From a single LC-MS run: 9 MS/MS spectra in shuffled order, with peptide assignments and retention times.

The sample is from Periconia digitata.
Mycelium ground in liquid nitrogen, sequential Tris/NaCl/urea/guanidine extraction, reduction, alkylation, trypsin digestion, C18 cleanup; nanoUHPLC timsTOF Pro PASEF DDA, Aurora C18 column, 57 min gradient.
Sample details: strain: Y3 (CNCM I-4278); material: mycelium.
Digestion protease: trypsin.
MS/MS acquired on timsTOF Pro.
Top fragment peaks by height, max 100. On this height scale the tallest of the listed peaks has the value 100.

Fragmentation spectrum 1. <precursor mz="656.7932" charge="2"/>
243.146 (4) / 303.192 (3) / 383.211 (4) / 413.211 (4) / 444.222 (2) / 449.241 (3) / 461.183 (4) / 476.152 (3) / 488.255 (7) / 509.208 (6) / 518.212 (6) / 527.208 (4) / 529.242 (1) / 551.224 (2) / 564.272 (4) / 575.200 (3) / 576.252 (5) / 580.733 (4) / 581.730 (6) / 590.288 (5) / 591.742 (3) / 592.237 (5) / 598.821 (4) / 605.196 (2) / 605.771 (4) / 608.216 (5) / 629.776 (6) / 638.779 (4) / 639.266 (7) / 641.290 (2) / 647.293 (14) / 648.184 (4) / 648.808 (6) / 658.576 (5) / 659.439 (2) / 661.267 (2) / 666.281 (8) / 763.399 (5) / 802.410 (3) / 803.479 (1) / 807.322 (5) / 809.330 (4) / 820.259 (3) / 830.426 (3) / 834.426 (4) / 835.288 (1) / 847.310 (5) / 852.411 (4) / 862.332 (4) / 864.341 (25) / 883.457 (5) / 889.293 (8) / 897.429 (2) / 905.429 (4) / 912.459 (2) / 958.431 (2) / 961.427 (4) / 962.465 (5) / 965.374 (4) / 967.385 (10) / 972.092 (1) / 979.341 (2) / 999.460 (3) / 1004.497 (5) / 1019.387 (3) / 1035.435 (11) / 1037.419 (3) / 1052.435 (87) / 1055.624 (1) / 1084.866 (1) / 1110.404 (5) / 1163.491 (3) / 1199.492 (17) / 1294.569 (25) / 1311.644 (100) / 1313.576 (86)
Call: IFSTGC(cam)ADENAK, probability 0.99
Peak annotations: 1052.44 -> y10; 864.34 -> y8; 1199.49 -> y11; 647.29 -> y6; 666.28 -> b6; 488.26 -> b5-H2O; 518.21 -> y10-NH3(2+); 807.32 -> y7; 576.25 -> y5; 847.31 -> y8-NH3; 965.37 -> y9; 243.15 -> b2-H2O; 449.24 -> b4; 591.74 -> y11-NH3(2+)
tR = 12.5 min

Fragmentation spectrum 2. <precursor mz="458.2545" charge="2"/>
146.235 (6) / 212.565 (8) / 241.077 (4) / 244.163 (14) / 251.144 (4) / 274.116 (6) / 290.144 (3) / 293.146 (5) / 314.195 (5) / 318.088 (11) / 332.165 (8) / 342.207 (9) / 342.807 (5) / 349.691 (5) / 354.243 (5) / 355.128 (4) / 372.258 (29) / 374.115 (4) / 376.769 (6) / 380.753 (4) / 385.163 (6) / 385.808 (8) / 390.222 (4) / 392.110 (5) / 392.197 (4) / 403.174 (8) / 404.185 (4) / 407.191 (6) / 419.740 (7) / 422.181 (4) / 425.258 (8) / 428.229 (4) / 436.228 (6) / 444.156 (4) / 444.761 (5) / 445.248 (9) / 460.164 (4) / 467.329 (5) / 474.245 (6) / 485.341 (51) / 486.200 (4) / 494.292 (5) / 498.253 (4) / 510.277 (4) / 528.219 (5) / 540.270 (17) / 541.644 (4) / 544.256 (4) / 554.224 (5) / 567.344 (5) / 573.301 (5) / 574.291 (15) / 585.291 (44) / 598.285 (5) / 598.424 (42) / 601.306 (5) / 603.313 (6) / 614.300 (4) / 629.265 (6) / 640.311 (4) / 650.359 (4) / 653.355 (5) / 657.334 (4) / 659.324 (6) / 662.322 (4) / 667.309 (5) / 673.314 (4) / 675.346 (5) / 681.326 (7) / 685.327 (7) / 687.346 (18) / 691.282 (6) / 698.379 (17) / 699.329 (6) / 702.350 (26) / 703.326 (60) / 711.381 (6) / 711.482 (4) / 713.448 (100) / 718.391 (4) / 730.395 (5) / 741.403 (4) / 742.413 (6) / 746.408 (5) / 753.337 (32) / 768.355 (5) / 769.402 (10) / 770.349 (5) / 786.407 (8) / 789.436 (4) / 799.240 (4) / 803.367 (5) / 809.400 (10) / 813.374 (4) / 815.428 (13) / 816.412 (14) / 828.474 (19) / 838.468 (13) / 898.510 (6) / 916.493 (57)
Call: SDDIIKPK, probability 0.99
Peak annotations: 713.45 -> y6; 485.34 -> y4; 598.42 -> y5; 372.26 -> y3; 828.47 -> y7; 244.16 -> y2; 318.09 -> b3; 769.40 -> b7; 467.33 -> y4-H2O; 741.40 -> a7; 544.26 -> b5
tR = 6.4 min

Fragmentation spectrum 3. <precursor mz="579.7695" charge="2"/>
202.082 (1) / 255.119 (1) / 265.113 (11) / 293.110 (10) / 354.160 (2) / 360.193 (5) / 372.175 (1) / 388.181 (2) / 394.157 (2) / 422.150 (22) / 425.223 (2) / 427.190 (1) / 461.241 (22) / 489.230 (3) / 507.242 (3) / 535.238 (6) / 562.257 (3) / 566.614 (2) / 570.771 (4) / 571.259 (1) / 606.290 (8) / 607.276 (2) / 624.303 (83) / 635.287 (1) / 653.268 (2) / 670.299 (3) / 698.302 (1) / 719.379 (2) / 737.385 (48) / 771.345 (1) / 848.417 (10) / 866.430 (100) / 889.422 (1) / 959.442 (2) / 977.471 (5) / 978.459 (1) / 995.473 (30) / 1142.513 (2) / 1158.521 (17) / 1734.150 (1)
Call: YEEIYTANR, probability 0.99
Peak annotations: 866.43 -> y7; 624.30 -> y5; 737.39 -> y6; 995.47 -> y8; 422.15 -> b3; 461.24 -> y4; 265.11 -> a2; 293.11 -> b2; 848.42 -> y7-H2O; 606.29 -> y5-H2O; 535.24 -> b4; 360.19 -> y3; 977.47 -> y8-H2O; 570.77 -> p-H2O(2+); 507.24 -> a4; 670.30 -> a5; 489.23 -> y8-H2O(2+); 354.16 -> internal EEI-H2O; 394.16 -> a3; 607.28 -> y5-NH3; 719.38 -> y6-H2O; 571.26 -> p-NH3(2+); 978.46 -> y8-NH3; 372.18 -> internal EEI; 698.30 -> b5
tR = 14.3 min

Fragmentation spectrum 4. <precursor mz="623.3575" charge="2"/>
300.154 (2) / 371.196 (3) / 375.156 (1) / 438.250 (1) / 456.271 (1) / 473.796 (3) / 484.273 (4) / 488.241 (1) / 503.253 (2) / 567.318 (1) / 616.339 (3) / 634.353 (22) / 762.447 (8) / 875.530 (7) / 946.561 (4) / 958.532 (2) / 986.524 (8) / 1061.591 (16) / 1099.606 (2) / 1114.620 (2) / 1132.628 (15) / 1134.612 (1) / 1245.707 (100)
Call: IADALKPGGYLK, probability 0.99
Peak annotations: 1245.71 -> p; 634.35 -> y6; 1061.59 -> y10; 1132.63 -> y11; 762.45 -> y7; 986.52 -> b10; 875.53 -> y8; 946.56 -> y9; 484.27 -> b5; 300.15 -> b3; 958.53 -> a10; 1114.62 -> y11-H2O; 1099.61 -> b11
tR = 20.5 min

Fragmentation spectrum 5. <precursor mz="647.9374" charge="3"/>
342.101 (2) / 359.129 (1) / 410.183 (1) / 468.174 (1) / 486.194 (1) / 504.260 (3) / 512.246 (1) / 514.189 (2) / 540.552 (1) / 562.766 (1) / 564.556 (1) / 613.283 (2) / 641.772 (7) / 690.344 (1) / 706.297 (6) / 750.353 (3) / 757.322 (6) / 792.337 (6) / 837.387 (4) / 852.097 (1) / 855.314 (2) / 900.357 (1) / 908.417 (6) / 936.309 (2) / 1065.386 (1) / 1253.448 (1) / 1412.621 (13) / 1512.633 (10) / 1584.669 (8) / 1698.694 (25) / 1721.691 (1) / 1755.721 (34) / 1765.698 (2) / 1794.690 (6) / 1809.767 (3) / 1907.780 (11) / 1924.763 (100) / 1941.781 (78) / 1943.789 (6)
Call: WGDATEC(cam)DVASHTMYAK, probability 0.99
Peak annotations: 1941.78 -> p; 1755.72 -> y16; 1698.69 -> y15; 1512.63 -> y13; 641.77 -> y11(2+); 792.34 -> y14(2+); 908.42 -> y8; 706.30 -> y12(2+); 837.39 -> y7; 750.35 -> y6; 512.25 -> y4; 410.18 -> y7-H2O(2+); 359.13 -> b3
tR = 21.2 min

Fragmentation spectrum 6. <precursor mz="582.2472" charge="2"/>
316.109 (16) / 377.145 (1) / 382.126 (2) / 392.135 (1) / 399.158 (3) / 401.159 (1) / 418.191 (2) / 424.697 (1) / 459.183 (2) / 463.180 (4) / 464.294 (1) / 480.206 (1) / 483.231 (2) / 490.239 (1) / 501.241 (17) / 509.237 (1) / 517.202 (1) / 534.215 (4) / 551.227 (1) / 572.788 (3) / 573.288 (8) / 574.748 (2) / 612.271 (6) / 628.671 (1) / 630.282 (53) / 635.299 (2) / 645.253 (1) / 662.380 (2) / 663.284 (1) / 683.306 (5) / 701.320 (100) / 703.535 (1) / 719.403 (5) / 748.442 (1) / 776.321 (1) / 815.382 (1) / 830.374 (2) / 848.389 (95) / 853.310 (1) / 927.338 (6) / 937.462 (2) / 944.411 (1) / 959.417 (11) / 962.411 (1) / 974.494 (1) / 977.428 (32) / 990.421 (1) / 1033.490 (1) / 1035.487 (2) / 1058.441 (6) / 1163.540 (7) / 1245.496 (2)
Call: DAEFAEYYR, probability 0.99
Peak annotations: 701.32 -> y5; 848.39 -> y6; 630.28 -> y4; 977.43 -> y7; 501.24 -> y3; 316.11 -> b3; 959.42 -> y7-H2O; 612.27 -> y4-H2O; 683.31 -> y5-H2O; 463.18 -> b4; 534.22 -> b5; 830.37 -> y6-H2O; 483.23 -> y3-H2O; 424.70 -> y6(2+)
tR = 24.5 min

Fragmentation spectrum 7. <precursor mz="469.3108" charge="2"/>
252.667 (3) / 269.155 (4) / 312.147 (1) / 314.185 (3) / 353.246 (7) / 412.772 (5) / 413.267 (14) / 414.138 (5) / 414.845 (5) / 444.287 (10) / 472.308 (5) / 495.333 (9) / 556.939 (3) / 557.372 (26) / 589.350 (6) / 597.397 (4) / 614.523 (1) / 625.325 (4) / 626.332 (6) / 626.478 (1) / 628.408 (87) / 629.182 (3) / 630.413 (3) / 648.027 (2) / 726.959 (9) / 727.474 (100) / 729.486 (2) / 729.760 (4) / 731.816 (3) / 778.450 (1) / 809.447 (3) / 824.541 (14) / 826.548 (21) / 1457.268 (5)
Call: LPVALLVGR, probability 0.99
Peak annotations: 727.47 -> y7; 628.41 -> y6; 557.37 -> y5; 824.54 -> y8; 444.29 -> y4; 412.77 -> y8(2+); 314.19 -> y3-NH3
tR = 32.0 min

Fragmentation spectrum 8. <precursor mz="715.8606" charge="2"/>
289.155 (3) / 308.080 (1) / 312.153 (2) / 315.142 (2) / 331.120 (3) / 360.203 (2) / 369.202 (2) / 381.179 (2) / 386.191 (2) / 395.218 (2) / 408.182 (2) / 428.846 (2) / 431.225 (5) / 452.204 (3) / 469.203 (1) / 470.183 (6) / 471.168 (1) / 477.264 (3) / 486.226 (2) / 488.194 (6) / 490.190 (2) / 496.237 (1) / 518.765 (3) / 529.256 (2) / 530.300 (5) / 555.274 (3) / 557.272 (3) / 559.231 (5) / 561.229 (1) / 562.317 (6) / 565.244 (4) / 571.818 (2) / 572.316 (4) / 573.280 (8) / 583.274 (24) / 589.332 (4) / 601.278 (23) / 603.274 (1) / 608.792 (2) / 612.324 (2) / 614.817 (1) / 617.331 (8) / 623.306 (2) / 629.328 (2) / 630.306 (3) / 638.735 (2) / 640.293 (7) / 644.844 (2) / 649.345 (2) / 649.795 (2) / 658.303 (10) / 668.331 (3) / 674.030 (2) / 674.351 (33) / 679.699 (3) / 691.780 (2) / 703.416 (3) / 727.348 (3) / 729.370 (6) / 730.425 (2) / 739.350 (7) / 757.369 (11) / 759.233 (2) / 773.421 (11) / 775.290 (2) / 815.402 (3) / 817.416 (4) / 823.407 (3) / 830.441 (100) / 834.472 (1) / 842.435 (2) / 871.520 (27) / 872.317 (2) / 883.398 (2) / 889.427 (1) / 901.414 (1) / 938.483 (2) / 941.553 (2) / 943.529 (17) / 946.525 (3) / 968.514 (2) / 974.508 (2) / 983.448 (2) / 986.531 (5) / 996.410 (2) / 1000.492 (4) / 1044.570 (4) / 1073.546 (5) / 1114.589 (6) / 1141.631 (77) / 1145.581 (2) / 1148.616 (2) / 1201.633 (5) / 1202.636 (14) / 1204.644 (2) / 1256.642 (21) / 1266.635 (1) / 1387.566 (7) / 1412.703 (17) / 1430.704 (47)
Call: SSDPTIGVGSVAAGGR, probability 0.99
Peak annotations: 830.44 -> y10; 1141.63 -> y13; 1430.70 -> p; 674.35 -> y8; 583.27 -> b6-H2O; 601.28 -> b6; 1256.64 -> y14; 943.53 -> y11; 757.37 -> b8; 773.42 -> y9; 658.30 -> b7; 617.33 -> y7; 573.28 -> a6; 640.29 -> b7-H2O; 739.35 -> b8-H2O; 470.18 -> b5-H2O; 562.32 -> y13-H2O(2+); 488.19 -> b5; 729.37 -> a8; 530.30 -> y6; 431.23 -> y5; 1044.57 -> y12; 1000.49 -> b11; 289.16 -> y3; 630.31 -> a7; 883.40 -> b10-H2O; 360.20 -> y4; 901.41 -> b10
Likely co-fragmented peptide: VESQDPALLSATAK [z=2] - 477.26 -> y5; 559.23 -> b5; 871.52 -> y9; 1201.63 -> y12
tR = 20.7 min

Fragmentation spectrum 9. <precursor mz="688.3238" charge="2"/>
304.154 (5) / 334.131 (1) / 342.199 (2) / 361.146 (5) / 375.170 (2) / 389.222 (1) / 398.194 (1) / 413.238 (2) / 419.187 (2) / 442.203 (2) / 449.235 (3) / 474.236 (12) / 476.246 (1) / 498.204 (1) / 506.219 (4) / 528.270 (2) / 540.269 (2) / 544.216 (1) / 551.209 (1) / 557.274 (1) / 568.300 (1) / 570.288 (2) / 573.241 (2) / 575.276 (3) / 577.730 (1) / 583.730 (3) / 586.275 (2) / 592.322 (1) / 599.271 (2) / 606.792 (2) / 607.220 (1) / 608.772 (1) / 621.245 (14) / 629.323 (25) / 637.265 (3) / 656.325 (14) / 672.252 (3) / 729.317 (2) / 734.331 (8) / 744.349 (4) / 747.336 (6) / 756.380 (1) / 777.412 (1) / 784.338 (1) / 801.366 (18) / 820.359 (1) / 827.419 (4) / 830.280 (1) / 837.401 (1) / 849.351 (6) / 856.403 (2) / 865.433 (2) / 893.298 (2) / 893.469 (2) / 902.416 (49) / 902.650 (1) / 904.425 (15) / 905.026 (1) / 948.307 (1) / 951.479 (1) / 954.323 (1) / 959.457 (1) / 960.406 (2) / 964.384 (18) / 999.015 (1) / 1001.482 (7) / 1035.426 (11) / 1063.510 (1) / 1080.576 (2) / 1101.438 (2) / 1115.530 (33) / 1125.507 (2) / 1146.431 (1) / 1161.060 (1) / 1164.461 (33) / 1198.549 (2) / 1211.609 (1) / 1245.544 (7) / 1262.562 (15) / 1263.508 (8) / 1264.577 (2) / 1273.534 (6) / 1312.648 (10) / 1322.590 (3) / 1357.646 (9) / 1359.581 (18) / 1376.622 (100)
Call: IM(ox)NVTGDPIDER, probability 0.99
Peak annotations: 902.42 -> y8; 1115.53 -> y10; 629.32 -> y5; 801.37 -> y7; 1262.56 -> y11; 656.33 -> p-CH4SO(2+); 474.24 -> b4; 1001.48 -> y9; 1245.54 -> y11-NH3; 747.34 -> b7; 744.35 -> y6; 575.28 -> b5; 419.19 -> y3; 729.32 -> b7-H2O; 893.47 -> b9-CH4SO; 375.17 -> b3; 557.27 -> b5-H2O; 784.34 -> y7-NH3
tR = 18.8 min